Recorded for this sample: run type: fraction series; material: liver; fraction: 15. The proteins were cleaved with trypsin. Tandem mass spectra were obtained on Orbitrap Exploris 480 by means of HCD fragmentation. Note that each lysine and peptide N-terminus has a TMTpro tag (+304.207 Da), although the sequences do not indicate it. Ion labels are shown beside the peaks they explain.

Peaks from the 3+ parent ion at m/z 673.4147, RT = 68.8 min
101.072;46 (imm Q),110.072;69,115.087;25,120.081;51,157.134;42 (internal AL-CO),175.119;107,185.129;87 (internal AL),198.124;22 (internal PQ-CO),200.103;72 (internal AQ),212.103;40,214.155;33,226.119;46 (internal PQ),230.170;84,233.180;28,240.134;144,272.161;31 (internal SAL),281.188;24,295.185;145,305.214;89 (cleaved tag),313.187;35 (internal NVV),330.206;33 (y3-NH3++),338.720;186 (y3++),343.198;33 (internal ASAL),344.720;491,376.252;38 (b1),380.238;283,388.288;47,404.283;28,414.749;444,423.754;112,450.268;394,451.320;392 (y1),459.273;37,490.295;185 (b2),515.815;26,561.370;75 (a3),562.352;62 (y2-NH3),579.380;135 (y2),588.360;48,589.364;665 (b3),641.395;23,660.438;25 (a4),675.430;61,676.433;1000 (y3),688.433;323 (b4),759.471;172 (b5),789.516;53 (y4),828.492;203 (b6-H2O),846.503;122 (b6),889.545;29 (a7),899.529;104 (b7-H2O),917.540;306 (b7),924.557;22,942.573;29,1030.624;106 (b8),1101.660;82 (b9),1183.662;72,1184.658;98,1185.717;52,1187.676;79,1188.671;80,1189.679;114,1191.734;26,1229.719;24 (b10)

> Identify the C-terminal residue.
That is lysine (K).

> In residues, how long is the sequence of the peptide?
The peptide has 14 residues.

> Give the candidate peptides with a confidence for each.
{"ANVVASALAQIPQK": "99%"}